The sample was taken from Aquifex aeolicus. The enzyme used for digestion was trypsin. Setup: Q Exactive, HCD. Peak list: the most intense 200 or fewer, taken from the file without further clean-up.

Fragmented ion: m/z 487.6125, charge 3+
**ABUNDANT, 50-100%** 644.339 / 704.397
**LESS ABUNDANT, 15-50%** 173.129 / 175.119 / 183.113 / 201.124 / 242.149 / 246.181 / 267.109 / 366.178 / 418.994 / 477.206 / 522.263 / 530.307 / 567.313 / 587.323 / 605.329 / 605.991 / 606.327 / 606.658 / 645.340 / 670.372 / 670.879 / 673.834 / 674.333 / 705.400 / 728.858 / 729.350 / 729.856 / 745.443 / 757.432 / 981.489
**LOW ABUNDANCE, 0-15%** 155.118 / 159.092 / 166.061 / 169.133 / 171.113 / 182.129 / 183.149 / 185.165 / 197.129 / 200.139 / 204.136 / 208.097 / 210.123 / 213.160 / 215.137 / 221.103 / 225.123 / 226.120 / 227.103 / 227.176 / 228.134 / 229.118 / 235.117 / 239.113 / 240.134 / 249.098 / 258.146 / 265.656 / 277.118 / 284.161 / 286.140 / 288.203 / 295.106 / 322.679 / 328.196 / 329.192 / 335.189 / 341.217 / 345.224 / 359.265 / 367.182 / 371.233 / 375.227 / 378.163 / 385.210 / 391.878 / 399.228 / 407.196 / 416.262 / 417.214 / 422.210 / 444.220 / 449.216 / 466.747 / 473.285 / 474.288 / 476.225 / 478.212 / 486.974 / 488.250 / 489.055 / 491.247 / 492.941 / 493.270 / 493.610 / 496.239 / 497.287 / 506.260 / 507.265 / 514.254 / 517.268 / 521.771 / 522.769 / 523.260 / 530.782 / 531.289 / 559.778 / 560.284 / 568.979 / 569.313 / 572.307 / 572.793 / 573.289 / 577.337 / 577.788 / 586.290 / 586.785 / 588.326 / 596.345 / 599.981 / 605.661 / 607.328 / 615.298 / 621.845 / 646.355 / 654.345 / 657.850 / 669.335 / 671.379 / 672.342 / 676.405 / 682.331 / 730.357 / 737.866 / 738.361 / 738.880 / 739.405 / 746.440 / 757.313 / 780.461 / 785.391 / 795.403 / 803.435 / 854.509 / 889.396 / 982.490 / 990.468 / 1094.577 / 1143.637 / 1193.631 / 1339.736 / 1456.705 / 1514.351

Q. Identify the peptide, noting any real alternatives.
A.
  KYDVVVIGGGGAGLR | near certain

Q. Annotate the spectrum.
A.
- y1 +R, 175.119
- y2 +L, 288.203
- y3 +G, 345.224
- y4 +A, 416.262
- y5 +G, 473.285
- y6 +G, 530.307
- y6^2, 265.656
- y7 +G, 587.323
- y8^2 +G, 322.679
- y9 +I, 757.432
- b3 +KYD, 407.196
- b4 +V, 506.260
- b5 +V, 605.329
- b6 +V, 704.397
- y3-17, 328.196
- a5, 577.337
- a6, 676.405
- int(IGG), 228.134
- int(AGL), 242.149
- int(YDV), 378.163
- b4 iso1, 507.265
- y7 iso1, 588.326
- b6 iso1, 705.400

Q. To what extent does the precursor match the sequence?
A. Calculated m/z: 487.6122; error: +0.7 ppm.

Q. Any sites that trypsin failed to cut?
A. The sequence shows 1: after K1.

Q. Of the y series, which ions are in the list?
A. y1, y2, y3, y4, y5, y6, y7, y8 and y9.

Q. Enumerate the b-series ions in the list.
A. b3, b4, b5 and b6.